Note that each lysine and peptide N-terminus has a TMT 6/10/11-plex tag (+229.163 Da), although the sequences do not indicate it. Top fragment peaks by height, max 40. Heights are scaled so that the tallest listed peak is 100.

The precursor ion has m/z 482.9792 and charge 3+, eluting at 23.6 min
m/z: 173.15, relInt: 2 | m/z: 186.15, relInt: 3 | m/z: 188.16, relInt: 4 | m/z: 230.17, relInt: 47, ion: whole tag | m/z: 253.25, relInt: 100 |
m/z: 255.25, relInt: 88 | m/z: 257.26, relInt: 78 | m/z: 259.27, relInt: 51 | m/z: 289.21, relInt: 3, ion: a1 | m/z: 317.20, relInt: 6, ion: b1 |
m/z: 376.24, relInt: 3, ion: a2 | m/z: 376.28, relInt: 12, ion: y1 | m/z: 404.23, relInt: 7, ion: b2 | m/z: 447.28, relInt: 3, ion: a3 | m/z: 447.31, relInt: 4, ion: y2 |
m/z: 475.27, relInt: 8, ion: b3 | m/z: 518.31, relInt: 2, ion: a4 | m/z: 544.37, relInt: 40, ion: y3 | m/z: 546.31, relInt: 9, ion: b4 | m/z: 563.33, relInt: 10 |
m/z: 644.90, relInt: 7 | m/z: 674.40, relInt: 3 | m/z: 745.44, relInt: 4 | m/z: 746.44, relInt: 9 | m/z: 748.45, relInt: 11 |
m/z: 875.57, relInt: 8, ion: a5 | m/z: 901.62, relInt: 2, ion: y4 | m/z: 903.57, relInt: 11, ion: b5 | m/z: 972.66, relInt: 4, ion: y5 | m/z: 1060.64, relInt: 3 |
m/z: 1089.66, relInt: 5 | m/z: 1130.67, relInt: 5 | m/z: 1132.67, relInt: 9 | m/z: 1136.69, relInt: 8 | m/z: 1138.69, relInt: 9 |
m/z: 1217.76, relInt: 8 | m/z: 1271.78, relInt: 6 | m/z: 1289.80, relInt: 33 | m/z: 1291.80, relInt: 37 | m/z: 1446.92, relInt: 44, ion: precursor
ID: SSAAKPAK
How sure: 99%
Mods: only the fixed ones; Calculated monoisotopic mass: 1445.9174 Da; Precursor mass error: -1.2 ppm; Explained intensity: 30%; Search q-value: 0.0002; Order not fixed by the main ion series: none

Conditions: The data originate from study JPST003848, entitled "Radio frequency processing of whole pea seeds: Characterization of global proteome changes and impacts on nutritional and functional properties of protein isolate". Taxonomy: Lathyrus oleraceus subsp. oleraceus. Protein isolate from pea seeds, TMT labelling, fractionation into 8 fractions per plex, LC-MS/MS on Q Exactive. Sample conditions: material: seed protein isolate. Protease for the digest: trypsin. Measured on Q Exactive.